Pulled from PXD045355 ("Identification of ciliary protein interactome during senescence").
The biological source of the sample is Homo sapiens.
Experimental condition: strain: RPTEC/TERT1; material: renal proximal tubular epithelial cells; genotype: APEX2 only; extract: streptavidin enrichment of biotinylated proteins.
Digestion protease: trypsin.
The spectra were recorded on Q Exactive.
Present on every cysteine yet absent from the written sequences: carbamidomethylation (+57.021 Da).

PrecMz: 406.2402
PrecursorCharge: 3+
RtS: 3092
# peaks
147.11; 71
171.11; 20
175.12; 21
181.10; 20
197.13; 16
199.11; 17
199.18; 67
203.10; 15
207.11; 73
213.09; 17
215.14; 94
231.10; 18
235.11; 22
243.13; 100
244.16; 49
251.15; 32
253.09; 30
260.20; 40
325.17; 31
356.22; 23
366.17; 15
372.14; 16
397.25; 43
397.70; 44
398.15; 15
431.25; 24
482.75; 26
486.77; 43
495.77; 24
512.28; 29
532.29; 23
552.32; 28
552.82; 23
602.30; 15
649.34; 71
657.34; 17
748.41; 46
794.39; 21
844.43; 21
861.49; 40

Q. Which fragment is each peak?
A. y1+ at 147.11, y2+ at 260.20, y3+ at 397.25, y4+ at 512.28, y5+ at 649.34, y5++ at 325.17, y6+ at 748.41, y7+ at 861.49, y7++ at 431.25, y8++ at 495.77, b3+ at 356.22, y8-H2O++ at 486.77, a2+ at 199.18, LE-CO internal at 215.14, LE internal at 243.13, HL internal at 251.15, HD internal at 253.09

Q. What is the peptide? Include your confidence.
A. {"ILELVHDHLK": "secure"}

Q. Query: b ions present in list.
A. b3.